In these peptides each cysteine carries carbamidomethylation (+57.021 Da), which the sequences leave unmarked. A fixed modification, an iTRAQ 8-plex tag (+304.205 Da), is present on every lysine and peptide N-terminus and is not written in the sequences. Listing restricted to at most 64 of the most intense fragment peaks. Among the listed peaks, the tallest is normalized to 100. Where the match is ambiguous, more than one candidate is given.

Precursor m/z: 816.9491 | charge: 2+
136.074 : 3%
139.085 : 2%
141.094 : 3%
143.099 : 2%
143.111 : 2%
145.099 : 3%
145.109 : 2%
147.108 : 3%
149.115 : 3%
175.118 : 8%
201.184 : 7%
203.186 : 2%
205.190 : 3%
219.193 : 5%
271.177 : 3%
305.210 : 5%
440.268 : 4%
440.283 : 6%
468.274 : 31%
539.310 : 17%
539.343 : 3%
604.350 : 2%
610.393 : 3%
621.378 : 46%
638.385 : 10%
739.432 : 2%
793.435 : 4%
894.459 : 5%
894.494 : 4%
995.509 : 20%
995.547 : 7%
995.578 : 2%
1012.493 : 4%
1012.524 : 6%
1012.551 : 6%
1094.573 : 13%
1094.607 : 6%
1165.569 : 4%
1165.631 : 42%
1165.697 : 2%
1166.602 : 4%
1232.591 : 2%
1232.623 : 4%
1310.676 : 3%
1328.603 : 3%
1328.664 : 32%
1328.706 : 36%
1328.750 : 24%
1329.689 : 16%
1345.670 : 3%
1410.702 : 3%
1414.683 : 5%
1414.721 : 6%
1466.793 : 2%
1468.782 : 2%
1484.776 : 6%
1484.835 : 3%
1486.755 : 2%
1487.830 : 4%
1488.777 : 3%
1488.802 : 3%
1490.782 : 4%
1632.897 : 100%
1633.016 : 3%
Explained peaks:
precursor: 1632.897
y5: 621.378
y11: 1165.631
b1: 468.274
y9: 995.509
b2: 539.310
y10: 1094.573
b3: 638.385
y1: 175.118
b7: 1012.524
a1: 440.283
intact tag: 305.210
y8: 894.459
y7: 793.435
b9: 1232.623
a3: 610.393
b10: 1345.670
y2-NH3: 271.177
imm. Y: 136.074
b4: 739.432
y5-NH3: 604.350
Possible sequences:
1. YAVTTGDYGIIR: very high, 99%
Modified residues: only the fixed ones
Molecular formula: C67[13C]7H117N18[15N]O22
Calculated monoisotopic mass: 1631.8826 Da
Intensity explained: 58%
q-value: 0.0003
Measured neutral mass: 1631.884 Da
Order not shown by the fragments: G6-D7, Y8-G9

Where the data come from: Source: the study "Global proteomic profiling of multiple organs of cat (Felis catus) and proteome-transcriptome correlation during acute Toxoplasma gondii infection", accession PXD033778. The sample was prepared from Felis catus. The enzyme used for digestion was trypsin. The peptides were measured on TripleTOF 5600.